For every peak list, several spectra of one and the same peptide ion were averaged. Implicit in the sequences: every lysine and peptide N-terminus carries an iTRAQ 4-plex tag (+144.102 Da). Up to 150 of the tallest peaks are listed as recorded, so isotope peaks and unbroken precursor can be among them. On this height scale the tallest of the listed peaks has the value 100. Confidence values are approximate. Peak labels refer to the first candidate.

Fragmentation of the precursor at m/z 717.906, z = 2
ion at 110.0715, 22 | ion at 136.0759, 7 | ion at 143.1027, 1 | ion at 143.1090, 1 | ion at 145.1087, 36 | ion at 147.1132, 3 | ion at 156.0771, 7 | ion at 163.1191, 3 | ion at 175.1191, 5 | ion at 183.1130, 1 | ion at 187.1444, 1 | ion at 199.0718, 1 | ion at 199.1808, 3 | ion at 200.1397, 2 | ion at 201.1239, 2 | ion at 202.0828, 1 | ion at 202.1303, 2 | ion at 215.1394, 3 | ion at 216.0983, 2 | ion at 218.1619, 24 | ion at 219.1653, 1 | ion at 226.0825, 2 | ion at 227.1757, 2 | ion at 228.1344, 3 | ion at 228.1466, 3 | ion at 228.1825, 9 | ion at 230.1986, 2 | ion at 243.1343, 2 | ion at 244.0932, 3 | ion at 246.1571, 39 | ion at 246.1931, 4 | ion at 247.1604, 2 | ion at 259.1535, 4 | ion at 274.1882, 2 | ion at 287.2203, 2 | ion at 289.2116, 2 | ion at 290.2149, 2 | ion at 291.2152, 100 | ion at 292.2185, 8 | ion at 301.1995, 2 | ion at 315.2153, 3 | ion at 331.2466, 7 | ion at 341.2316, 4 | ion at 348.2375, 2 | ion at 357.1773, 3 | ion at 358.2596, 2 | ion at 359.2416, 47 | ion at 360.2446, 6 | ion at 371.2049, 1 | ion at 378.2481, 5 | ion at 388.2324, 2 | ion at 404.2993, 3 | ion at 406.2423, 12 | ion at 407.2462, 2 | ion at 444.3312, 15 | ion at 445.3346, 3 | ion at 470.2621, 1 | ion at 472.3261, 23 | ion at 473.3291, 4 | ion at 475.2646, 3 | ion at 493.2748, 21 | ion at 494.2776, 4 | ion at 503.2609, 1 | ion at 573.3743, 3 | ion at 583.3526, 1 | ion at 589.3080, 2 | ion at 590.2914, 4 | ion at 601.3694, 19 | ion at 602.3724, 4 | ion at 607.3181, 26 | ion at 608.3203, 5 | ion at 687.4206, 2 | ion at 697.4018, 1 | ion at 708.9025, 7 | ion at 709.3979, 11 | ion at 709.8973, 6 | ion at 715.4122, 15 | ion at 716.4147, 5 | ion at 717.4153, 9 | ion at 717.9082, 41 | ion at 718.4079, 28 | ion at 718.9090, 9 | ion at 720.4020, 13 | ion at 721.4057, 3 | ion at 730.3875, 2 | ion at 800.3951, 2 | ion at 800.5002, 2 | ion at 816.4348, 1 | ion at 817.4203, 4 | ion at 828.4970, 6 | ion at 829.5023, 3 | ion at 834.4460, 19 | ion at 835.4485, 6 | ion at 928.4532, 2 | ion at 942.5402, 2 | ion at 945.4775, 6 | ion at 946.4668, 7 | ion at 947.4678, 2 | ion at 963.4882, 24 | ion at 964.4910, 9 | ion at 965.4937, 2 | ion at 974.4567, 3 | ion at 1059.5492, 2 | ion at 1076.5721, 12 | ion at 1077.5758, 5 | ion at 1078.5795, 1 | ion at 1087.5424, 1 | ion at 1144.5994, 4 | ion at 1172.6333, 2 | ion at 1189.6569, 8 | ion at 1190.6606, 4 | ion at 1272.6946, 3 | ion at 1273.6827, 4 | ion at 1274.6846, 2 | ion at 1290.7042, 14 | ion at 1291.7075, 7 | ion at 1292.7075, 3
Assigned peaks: y1 +K 291.2152; y2 +D 406.2423; y3 +S 493.2748; y4 +N 607.3181; y5 +L 720.4020; y6 +N 834.4460; y7 +E 963.4882; y8 +I 1076.5721; y9 +L 1189.6569; b1 +T 246.1571; b2 +L 359.2416; b3 +I 472.3261; b4 +E 601.3694; b5 +N 715.4122; b6 +L 828.4970; b7 +N 942.5402; b9 +SD 1144.5994; y1-NH3 274.1882; y2-H2O 388.2324; y3-H2O 475.2646; y4-H2O 589.3080; y4-NH3 590.2914; y6-H2O 816.4348; y6-NH3 817.4203; y7-H2O 945.4775; y7-NH3 946.4668; y8-NH3 1059.5492; y9-NH3 1172.6333; b2-H2O 341.2316; b4-H2O 583.3526; b5-H2O 697.4018; a1 218.1619; a2 331.2466; a3 444.3312; a4 573.3743; a5 687.4206; a6 800.5002; prec-H2O^2 708.9025; prec-NH3^2 709.3979; prec^2 717.9082; int(LI-CO) 199.1808; int(NL-CO) 200.1397; int(NS) 202.0828; int(IE-CO) 215.1394; int(EN-CO) 216.0983; int(EN-H2O) 226.0825; int(LI) 227.1757; int(NL) 228.1344; int(IE) 243.1343; int(EN) 244.0932; int(IEN) 357.1773; int(LIEN) 470.2621; tag ion 145.1087; a1 13C 219.1653; b1 13C 247.1604; y1 13C 292.2185; b2 13C 360.2446; y2 13C 407.2462; a3 13C 445.3346; b3 13C 473.3291; y3 13C 494.2776; b4 13C 602.3724; y4 13C 608.3203; prec-NH3^2 13C 709.8973; b5 13C 716.4147; prec^2 13C 718.4079; prec^2 13C2 718.9090; y5 13C 721.4057; b6 13C 829.5023; y6 13C 835.4485; y7-NH3 13C 947.4678; y7 13C 964.4910; y7 13C2 965.4937; y8 13C 1077.5758; y8 13C2 1078.5795; y9 13C 1190.6606
Candidate peptides:
* TLIENLNSDK, 0.99
Elemental formula: C56[13C]6H107N15[15N]2O21
Bond coverage: 9 of 9
Species: Plasmodium falciparum

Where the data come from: Organism of origin: Plasmodium falciparum. For these spectra the fragmentation method was HCD.